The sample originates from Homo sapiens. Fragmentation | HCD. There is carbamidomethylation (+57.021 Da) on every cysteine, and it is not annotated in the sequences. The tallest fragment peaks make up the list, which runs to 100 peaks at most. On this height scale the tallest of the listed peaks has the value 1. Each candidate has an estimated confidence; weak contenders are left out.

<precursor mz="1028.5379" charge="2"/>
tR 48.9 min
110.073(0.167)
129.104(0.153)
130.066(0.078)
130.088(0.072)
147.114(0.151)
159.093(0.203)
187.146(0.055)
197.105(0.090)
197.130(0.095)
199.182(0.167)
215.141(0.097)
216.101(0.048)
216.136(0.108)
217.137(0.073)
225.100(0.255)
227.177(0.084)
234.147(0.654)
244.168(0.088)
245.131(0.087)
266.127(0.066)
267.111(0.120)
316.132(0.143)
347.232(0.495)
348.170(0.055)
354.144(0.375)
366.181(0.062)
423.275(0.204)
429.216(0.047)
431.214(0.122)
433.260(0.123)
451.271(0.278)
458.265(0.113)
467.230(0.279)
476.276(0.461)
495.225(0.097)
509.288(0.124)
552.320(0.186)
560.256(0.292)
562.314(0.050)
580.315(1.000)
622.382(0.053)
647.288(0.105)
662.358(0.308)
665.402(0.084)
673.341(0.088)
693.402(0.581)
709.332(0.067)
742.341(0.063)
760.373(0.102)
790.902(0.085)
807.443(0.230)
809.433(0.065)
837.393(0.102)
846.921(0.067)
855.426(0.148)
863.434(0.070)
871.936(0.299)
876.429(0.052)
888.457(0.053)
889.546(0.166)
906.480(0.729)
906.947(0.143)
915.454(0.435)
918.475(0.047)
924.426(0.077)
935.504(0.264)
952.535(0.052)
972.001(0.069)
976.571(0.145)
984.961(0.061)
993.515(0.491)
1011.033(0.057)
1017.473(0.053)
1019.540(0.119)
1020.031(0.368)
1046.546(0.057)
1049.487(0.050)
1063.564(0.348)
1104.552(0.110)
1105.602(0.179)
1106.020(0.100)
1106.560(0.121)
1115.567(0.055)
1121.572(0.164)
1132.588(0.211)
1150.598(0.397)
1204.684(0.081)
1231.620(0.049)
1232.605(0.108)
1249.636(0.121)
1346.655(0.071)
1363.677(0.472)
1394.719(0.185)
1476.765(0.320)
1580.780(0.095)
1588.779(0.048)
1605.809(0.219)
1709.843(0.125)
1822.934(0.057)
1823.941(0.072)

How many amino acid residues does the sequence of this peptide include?
A total of 17 residues.

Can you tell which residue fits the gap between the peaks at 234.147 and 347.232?
Gap: 113.085 | Match: leucine or isoleucine (L/I) | Residue mass: 113.084

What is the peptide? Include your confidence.
IISHEINQQSPFWEISK
Posterior probability: 0.99

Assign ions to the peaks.
147.114	y1
234.147	y2
347.232	y3
476.276	y4
662.358	y5
809.433	y6
906.480	y7
993.515	y8
1121.572	y9
1249.636	y10
1363.677	y11
1476.765	y12
1605.809	y13
871.936	y14^2
915.454	y15^2
972.001	y16^2
227.177	b2
451.271	b4
580.315	b5
693.402	b6
807.443	b7
935.504	b8
1063.564	b9
1150.598	b10
1394.719	b12
790.902	b13^2
1709.843	b14
855.426	b14^2
1822.934	b15
129.104	y1-H2O
130.088	y1-NH3
216.136	y2-H2O
458.265	y4-H2O
1104.552	y9-NH3
1231.620	y10-H2O
1232.605	y10-NH3
1346.655	y11-NH3
673.341	y11-H2O^2
1588.779	y13-NH3
906.947	y15-NH3^2
433.260	b4-H2O
918.475	b8-NH3
1046.546	b9-NH3
1132.588	b10-H2O
199.182	a2
423.275	a4
552.320	a5
665.402	a6
1019.540	prec-H2O^2
1020.031	prec-NH3^2
197.105	internal SH-CO
216.101	internal QS
217.137	internal PF-CO
225.100	internal SH
245.131	internal PF
267.111	internal HE
316.132	internal WE
354.144	internal SHE
429.216	internal WEI
431.214	internal PFW
467.230	internal ISHE
560.256	internal PFWE
760.373	internal PFWEIS
110.073	immonium H
159.093	immonium W
1823.941	b15 M+1

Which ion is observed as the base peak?
For m/z 580.315, the assignment is b5: the first 5 residues (IISHE), charge 1+.

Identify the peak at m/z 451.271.
At m/z 451.271 the ion is b4, which denotes the first 4 residues (IISH), charge 1+.

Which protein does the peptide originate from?
G protein-activated inward rectifier potassium channel 2 (KCNJ6, P48051), residues 278 to 294.